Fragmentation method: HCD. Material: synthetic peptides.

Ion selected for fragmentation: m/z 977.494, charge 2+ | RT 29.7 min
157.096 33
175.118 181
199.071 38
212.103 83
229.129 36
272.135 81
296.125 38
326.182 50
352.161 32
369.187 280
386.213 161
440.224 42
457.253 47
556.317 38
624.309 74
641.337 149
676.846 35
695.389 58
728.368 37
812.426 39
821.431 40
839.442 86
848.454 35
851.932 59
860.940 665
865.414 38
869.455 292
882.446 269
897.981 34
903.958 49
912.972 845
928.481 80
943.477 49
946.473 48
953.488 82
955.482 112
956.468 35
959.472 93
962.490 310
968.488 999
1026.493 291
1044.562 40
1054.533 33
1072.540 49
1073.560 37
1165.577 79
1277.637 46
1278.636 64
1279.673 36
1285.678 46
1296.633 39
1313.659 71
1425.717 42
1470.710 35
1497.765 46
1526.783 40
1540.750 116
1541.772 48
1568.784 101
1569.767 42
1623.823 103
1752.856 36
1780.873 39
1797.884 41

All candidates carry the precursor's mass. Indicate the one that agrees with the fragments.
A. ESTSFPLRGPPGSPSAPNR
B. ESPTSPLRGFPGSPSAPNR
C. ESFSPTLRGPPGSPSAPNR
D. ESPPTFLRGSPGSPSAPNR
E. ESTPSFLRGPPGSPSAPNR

Best fit: D
In terms of matched b and y ions, the counts are 11 for A, 11 for B, 11 for C, 13 for D and 11 for E.

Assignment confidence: secure, 99%
Peak identities: 175.118 -> y1 | 199.071 -> b2-H2O | 212.103 -> internal PN | 272.135 -> y2-NH3 | 296.125 -> b3-H2O | 369.187 -> y3-NH3 | 386.213 -> y3 | 440.224 -> y4-NH3 | 457.253 -> y4 | 624.309 -> y6-NH3 | 641.337 -> y6 | 728.368 -> y7 | 812.426 -> y16-NH3(2+) | 860.940 -> y17-NH3(2+) | 865.414 -> y9-NH3 | 869.455 -> y17(2+) | 882.446 -> y9 | 903.958 -> y18-H2O(2+) | 912.972 -> y18(2+) | 928.481 -> b8 | 968.488 -> prec-H2O(2+) | 1026.493 -> y11 | 1054.533 -> b10-H2O | 1072.540 -> b10 | 1165.577 -> y12-NH3 | 1278.636 -> y13-NH3 | 1296.633 -> b13-NH3 | 1313.659 -> b13 | 1425.717 -> y14-NH3 | 1526.783 -> y15-NH3 | 1568.784 -> b16 | 1623.823 -> y16-NH3